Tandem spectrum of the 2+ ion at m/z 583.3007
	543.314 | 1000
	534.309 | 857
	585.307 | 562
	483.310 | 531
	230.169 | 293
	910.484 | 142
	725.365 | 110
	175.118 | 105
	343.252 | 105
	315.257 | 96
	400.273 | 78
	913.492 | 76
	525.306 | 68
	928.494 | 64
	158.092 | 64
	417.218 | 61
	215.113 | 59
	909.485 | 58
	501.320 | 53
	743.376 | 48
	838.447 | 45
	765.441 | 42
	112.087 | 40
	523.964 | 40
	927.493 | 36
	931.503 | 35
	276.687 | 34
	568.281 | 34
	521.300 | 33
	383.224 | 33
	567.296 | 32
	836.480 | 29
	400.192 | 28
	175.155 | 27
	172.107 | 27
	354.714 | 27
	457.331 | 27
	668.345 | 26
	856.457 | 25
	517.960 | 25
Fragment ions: 175.12 -> y1, 417.22 -> y5, 585.31 -> y7, 343.25 -> b1, 400.27 -> b2, 158.09 -> y1-NH3, 215.11 -> y2-NH3, 400.19 -> y5-NH3, 568.28 -> y7-NH3, 668.35 -> y8-H3PO4, 725.37 -> y9-H3PO4, 483.31 -> b3-H3PO4, 765.44 -> b7-H3PO4, 836.48 -> b8-H3PO4, 315.26 -> a1, 534.31 -> precursor-H3PO4 2+, 112.09 -> immonium R-NH3, 230.17 -> tag ion
Putative IDs:
  [TMT6plex]-LGT[Phospho]PAGGAGR: confident, 99%
Elemental formula: C43[13C]4H82N14[15N]O17P
Intensity explained: 61%
Bonds covered: 5 of 9
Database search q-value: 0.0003
Organism: Chlamydomonas reinhardtii
Residues whose order the peaks leave open: P4-A5, G6-G9

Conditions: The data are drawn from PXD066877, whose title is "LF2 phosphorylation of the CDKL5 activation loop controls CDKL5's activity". Species of origin: Chlamydomonas reinhardtii. Digestion protease: trypsin. MS2 fragmentation method: HCD.